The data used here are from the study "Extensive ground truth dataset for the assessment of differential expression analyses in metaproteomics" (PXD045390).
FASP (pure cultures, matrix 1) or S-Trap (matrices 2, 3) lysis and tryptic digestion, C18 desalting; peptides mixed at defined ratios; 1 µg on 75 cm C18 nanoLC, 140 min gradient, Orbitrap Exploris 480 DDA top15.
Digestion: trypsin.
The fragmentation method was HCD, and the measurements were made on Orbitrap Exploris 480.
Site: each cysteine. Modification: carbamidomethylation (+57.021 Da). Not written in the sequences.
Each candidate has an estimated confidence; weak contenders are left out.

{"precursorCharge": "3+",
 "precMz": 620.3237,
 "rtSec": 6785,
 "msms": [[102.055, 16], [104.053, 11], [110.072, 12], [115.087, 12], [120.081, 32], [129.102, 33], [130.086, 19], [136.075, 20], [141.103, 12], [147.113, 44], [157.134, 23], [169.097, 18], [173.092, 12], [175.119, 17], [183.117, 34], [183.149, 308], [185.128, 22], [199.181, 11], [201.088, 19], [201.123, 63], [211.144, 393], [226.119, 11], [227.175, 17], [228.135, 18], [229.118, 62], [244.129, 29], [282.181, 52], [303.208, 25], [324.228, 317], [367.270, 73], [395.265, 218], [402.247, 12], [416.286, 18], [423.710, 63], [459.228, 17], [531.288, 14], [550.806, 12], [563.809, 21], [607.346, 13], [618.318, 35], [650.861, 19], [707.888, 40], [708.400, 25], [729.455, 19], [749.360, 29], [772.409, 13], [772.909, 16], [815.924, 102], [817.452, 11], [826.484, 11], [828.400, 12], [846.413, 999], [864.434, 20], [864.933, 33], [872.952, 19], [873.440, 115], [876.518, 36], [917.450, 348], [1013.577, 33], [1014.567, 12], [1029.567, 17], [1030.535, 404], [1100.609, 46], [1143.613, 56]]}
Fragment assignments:
mz,ion
102.055,immonium E
110.072,immonium H
120.081,immonium F
129.102,y1-H2O
130.086,y1-NH3
147.113,y1
201.123,a2
229.118,b2
416.286,y4
550.806,y10^2
607.346,y11^2
650.861,y12^2
707.888,y13^2
729.455,y7
772.409,y14^2
772.909,y14^2 M+1
815.924,y15^2
864.434,y16-H2O^2
864.933,y16-NH3^2
873.440,y16^2
876.518,y8
1013.577,y9
1100.609,y10
Ranked matches:
#1 IN[+0.9840]SENSLSHFEALLGVK (prob. 98%)
Mods: deamidation on N2; Molecular formula: C82H131N21O28; Monoisotopic mass: 1857.9472 Da; Error: +1.1 ppm; Bond coverage: 12 of 16; Source protein: Phasin domain-containing protein (RL0770, Q1ML89); Protein positions: 77-93; Protein's organism: Rhizobium johnstonii; Order not shown by the fragments: E11-L13, L14-V16